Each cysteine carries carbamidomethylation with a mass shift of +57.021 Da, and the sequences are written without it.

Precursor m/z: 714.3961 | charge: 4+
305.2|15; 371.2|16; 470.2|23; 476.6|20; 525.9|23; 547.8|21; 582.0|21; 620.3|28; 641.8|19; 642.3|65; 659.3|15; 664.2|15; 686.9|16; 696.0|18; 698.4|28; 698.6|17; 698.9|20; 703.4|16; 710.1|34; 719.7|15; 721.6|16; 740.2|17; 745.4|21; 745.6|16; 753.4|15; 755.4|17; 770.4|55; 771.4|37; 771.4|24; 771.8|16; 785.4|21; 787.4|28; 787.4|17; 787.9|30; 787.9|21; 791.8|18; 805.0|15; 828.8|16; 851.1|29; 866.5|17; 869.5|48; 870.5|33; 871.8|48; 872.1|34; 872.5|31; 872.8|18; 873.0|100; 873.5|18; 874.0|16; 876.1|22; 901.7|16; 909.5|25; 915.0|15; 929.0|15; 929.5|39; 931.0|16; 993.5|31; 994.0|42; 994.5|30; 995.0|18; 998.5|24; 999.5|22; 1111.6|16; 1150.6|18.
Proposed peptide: LKEIKNGRLAM(ox)TAMLGLEVQSHITGK - 0.45; else LKEIKNGRLAM(ox)TAMLGLEVQSHLTGK - 0.45; else LKEIKNGRLAMTAM(ox)LGLEVQSHITGK - 0.10
Labelled peaks, assuming the first: b16²⁺ 873.0; y6 642.3; y7 770.4; y8 869.5; b18²⁺ 994.0; b17²⁺ 929.5; parent-H2O⁴⁺ 710.1; y24³⁺ 872.1; y8+i 870.5; b14²⁺ 787.9; y9 998.5; b8²⁺ 470.2; b21²⁺ or y11-H2O 1150.6; y16²⁺ 866.5; y10 1111.6; b3 371.2; y7-NH3 753.4; y3 305.2

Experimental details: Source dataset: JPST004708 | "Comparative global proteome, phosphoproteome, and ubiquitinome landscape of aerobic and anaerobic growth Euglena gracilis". This sample is of Euglena gracilis origin. Digestion enzyme: trypsin. Fragments were measured at unit resolution, so match them within 0.5 m/z.